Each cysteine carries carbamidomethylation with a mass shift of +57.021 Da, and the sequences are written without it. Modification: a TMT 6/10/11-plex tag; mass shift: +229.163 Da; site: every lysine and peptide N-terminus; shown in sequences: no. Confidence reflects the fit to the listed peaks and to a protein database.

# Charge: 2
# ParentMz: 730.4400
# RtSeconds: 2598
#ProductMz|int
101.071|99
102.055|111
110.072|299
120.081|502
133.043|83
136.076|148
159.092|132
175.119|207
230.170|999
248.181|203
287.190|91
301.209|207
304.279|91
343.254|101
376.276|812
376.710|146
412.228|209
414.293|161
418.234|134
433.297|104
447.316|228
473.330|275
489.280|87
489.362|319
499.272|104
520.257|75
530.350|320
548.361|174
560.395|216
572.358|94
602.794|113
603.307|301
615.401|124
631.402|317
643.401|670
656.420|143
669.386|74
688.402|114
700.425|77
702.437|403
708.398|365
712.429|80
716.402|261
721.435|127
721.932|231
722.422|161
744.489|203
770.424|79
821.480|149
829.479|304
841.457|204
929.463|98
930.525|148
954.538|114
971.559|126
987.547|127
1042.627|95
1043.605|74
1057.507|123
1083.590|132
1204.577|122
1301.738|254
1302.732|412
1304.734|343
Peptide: GMANLLTGPK, 99%
Modified residues: only the fixed ones; Elemental formula: C59[13C]8H116N14[15N]2O17S; Intensity explained: 36%; Cleavages seen: 8 of 9; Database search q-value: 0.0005; Source protein: Synaptic vesicle membrane protein VAT-1 homolog (Vat1, Q3MIE4); Location: 297-306; Order not fixed by the main ion series: A3-N4
Marked peaks:
cleaved tag 230.170
y1+ 376.276
y3+ 530.350
y4+ 631.402
b6+ 829.479
b4+ 603.307
y2+ 473.330
b5+ 716.402
precursor-NH3++ 721.932
y5+ 744.489
b7+ 930.525
b2+ 418.234
precursor-H2O++ 721.435
b8+ 987.547
a5+ 688.402
y8+ 1042.627
b1+ 287.190

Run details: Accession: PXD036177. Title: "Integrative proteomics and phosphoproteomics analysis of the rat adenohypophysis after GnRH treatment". Species: Rattus norvegicus. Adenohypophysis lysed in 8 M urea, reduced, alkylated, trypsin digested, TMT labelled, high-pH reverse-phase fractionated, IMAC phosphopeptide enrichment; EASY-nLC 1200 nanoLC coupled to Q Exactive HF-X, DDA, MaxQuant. The sample: material: adenohypophysis; multiplexed conditions: negative control and GnRH (gonadorelin) treated. Cleaved with trypsin. Frag. method: HCD.